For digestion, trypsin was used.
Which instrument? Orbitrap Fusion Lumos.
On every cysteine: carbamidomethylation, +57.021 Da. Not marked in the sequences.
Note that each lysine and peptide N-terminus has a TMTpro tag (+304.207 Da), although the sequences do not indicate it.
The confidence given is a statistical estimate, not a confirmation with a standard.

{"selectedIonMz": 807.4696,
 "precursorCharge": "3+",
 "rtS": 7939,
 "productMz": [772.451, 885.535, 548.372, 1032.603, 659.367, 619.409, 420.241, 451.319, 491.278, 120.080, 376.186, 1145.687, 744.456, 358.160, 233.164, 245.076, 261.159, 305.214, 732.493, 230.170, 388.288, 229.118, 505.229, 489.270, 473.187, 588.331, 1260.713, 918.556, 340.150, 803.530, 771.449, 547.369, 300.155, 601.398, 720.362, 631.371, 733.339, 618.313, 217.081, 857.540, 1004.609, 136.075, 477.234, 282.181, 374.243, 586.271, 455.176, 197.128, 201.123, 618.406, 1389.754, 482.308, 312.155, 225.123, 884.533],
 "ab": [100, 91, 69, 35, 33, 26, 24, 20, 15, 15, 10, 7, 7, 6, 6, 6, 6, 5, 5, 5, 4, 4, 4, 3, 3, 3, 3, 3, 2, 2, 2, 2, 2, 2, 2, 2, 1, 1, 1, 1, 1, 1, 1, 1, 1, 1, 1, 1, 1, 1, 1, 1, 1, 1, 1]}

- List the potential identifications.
  N[+0.9840]APAIIFIDELDAIAPK (99%)

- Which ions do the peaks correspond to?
  451.319 (y1 +K), 548.372 (y2 +P), 619.409 (y3 +A), 732.493 (y4 +I), 803.530 (y5 +A), 918.556 (y6 +D), 420.241 (b1 +N[+0.9840]), 491.278 (b2 +A), 588.331 (b3 +P), 659.367 (b4 +A), 772.451 (b5 +I), 885.535 (b6 +I), 1032.603 (b7 +F), 1145.687 (b8 +I), 1260.713 (b9 +D), 1389.754 (b10 +E), 601.398 (y3-H2O), 631.371 (a4), 744.456 (a5), 857.540 (a6), 1004.609 (a7), 201.123 (ID-CO internal), 217.081 (DE-CO internal), 229.118 (ID internal), 233.164 (IF-CO internal), 245.076 (DE internal), 261.159 (IF internal), 282.181 (PAI internal), 300.155 (LDA internal), 340.150 (IDE-H2O internal), 358.160 (IDE internal), 374.243 (IIF internal), 376.186 (FID internal), 473.187 (DELD internal), 489.270 (IFID internal), 505.229 (FIDE internal), 120.080 (immonium F), 305.214 (cleaved tag)

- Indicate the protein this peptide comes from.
  Transitional endoplasmic reticulum ATPase (Vcp, Q01853), residues 296 to 312.